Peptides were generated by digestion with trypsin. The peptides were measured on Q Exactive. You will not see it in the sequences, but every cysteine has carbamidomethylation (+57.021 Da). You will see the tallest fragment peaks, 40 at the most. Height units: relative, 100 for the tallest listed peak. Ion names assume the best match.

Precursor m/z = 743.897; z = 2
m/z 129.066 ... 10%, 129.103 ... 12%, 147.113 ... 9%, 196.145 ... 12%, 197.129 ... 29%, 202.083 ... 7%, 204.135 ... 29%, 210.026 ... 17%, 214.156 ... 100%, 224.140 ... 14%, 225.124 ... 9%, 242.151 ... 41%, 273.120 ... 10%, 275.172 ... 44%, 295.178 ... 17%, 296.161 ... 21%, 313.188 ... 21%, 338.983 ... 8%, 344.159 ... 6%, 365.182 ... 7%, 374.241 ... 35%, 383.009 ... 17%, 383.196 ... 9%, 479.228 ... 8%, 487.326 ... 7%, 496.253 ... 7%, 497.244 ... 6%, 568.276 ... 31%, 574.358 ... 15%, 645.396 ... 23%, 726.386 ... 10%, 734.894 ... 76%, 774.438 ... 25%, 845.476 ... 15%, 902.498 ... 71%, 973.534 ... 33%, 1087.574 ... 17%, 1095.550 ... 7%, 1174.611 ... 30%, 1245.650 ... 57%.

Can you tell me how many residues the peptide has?
The peptide is 16 residues long.

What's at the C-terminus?
K, that is, lysine.

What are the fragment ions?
{"y1": 147.113, "y2": 204.135, "y3": 275.172, "y4": 374.241, "y5": 487.326, "y6": 574.358, "y7": 645.396, "y8": 774.438, "y9": 845.476, "y10": 902.498, "y11": 973.534, "y12": 1087.574, "y13": 1174.611, "y14": 1245.650, "b2": 242.151, "b3": 313.188, "y1-H2O": 129.103, "b2-H2O": 224.140, "b2-NH3": 225.124, "b3-H2O": 295.178, "b3-NH3": 296.161, "b4-NH3": 383.196, "b5-H2O": 496.253, "b6-NH3": 568.276, "b12-H2O": 1095.550, "a2": 214.156, "precursor-H2O 2+": 734.894, "int AG": 129.066, "int SN": 202.083, "int ASN": 273.120, "int ASNA": 344.159}

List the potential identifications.
#1 QIASNAGAEASIVAGK, 99%

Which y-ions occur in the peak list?
y1, y2, y3, y4, y5, y6, y7, y8, y9, y10, y11, y12, y13 and y14.